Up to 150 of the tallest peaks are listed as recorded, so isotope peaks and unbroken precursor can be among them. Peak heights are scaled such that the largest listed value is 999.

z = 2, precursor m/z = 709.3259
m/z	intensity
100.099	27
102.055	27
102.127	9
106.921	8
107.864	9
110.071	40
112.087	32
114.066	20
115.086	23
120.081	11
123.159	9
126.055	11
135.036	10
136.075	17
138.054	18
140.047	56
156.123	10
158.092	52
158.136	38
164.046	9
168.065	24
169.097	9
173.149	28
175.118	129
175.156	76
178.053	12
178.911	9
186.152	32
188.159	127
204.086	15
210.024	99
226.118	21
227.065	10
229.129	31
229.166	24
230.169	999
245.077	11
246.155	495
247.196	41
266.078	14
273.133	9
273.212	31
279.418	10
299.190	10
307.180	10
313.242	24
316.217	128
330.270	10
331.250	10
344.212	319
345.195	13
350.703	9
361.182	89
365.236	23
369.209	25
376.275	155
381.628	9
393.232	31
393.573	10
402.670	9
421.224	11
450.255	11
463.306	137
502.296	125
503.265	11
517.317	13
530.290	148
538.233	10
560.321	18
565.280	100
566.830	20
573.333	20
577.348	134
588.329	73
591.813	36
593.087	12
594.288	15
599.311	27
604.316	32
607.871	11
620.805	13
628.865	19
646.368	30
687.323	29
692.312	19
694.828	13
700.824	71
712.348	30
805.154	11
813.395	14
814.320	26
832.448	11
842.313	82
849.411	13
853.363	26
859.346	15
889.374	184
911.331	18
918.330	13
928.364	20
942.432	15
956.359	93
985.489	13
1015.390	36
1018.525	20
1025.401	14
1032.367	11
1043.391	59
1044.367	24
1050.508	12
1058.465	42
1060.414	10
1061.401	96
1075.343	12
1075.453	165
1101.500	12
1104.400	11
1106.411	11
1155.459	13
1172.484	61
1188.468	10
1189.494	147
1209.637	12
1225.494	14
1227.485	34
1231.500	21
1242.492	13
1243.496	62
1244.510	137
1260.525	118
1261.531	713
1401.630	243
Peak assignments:
175.118 → y(1)
246.155 → y(2)
361.182 → y(3)
853.363 → y(7)
393.232 → b(1)
450.255 → b(2)
565.280 → b(3)
712.348 → b(4)
813.395 → b(5)
942.432 → b(6)
1172.484 → b(8)
158.092 → y(1)-NH3
229.129 → y(2)-NH3
365.236 → a(1)
102.055 → imm E
112.087 → imm R-NH3
120.081 → imm F
136.075 → imm Y
230.169 → cleaved tag
Suggested sequence: [TMT6plex]-YGDFTEDDAR (confidence 99%)
PTMs: a TMT 6/10/11-plex tag on the N-terminus; Calculated mass: 1416.6360 Da; Precursor mass error: +0.9 ppm; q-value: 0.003; Species: Nematostella vectensis; Residues the ladder does not order: none

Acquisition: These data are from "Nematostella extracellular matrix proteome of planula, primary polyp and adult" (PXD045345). The sample under study is from Nematostella vectensis. Sample details: material: decellularized mesoglea (extracellular matrix). Proteolysis was carried out with trypsin. Instrument | Q Exactive.